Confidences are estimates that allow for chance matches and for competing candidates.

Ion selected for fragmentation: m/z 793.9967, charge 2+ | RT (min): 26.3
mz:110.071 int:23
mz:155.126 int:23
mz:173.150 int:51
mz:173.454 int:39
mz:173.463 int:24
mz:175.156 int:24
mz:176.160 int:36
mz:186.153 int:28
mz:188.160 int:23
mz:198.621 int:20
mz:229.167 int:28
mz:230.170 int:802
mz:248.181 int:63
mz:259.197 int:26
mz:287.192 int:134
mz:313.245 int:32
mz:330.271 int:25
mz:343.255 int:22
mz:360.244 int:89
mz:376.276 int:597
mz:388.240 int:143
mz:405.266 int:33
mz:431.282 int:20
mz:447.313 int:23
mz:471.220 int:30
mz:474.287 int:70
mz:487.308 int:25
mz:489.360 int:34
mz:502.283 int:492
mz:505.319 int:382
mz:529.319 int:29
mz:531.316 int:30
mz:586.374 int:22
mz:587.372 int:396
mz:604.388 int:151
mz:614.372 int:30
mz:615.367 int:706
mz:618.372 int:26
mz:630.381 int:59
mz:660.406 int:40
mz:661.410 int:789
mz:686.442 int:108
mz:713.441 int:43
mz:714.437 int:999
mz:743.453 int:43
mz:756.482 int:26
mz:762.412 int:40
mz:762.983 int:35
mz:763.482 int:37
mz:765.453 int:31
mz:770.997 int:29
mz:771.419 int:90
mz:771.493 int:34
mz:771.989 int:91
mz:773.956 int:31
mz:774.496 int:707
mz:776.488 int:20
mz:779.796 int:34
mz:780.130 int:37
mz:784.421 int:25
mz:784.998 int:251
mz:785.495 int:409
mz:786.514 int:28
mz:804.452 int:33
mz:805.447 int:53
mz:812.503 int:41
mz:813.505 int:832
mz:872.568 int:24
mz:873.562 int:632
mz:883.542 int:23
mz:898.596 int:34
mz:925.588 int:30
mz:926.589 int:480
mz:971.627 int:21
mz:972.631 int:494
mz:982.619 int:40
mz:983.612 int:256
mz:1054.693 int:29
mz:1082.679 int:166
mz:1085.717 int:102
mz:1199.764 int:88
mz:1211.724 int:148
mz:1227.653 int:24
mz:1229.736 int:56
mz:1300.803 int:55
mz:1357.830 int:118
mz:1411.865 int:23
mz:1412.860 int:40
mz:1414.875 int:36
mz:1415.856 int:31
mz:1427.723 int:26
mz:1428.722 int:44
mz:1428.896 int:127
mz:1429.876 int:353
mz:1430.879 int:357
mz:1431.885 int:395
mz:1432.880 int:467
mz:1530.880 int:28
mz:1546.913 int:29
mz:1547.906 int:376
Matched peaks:
| m/z | ion |
|---|---|
| 376.276 | y1 +K[TMT6plex] |
| 505.319 | y2 +E |
| 604.388 | y3 +V |
| 661.410 | y4 +G |
| 774.496 | y5 +L |
| 873.562 | y6 +V |
| 972.631 | y7 +V |
| 1085.717 | y8 +I |
| 1199.764 | y9 +N |
| 1300.803 | y10 +T |
| 287.192 | b1 +[TMT6plex]-G |
| 388.240 | b2 +T |
| 502.283 | b3 +N |
| 615.367 | b4 +I |
| 714.437 | b5 +V |
| 813.505 | b6 +V |
| 926.589 | b7 +L |
| 983.612 | b8 +G |
| 1082.679 | b9 +V |
| 1211.724 | b10 +E |
| 487.308 | y2-H2O |
| 586.374 | y3-H2O |
| 756.482 | y5-H2O |
| 259.197 | a1 |
| 360.244 | a2 |
| 474.287 | a3 |
| 587.372 | a4 |
| 686.442 | a5 |
| 898.596 | a7 |
| 784.998 | p-H2O++ |
| 230.170 | intact tag |
| 785.495 | p-H2O++ iso1 |
Peptide matches:
- [TMT6plex]-GTNIVVLGVEK[TMT6plex] (prob. 0.99)
Mods: a TMT 6/10/11-plex tag on the N-terminus and a TMT 6/10/11-plex tag on K11
Molecular formula: C66[13C]8H129N15[15N]2O20
Calculated mass: 1585.9809 Da
Precursor error: -1.3 ppm
Intensity explained: 71%
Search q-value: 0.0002
Species: Homo sapiens
Observed mass: 1585.979 Da

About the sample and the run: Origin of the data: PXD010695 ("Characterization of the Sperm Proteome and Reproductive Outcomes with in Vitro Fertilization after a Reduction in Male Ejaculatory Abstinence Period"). Species sampled: Homo sapiens. Digestion protease: trypsin. These are HCD spectra acquired on Orbitrap Fusion.